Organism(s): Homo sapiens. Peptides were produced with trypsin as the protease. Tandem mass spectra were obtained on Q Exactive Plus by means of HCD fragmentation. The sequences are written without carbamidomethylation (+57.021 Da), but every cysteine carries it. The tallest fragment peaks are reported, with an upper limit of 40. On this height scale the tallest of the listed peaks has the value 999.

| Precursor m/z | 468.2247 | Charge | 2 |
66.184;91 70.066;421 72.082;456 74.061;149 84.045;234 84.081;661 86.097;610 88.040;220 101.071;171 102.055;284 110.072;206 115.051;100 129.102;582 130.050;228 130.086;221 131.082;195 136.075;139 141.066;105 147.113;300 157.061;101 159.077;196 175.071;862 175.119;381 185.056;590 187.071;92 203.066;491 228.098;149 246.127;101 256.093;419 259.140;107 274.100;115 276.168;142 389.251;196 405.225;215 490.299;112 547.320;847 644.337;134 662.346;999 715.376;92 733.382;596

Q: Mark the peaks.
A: y1 (175.119), y2 (276.168), y3 (389.251), y4 (490.299), y5 (547.320), y6 (662.346), y7 (733.382), b2 (203.066), b3 (274.100), y2-NH3 (259.140), y6-H2O (644.337), y7-H2O (715.376), b2-H2O (185.056), b3-H2O (256.093), a1 (88.040), a2 (175.071), SA-CO internal (131.082), SA-H2O internal (141.066), SA internal (159.077), AD internal (187.071), imm(T) (74.061), imm(L/I) (86.097)

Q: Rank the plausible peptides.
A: DSADGTITR
Reliability: high

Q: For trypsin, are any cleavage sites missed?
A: No missed cleavages.

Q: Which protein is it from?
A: Sushi repeat-containing protein SRPX2 (SRPX2, O60687), residues 212 to 220.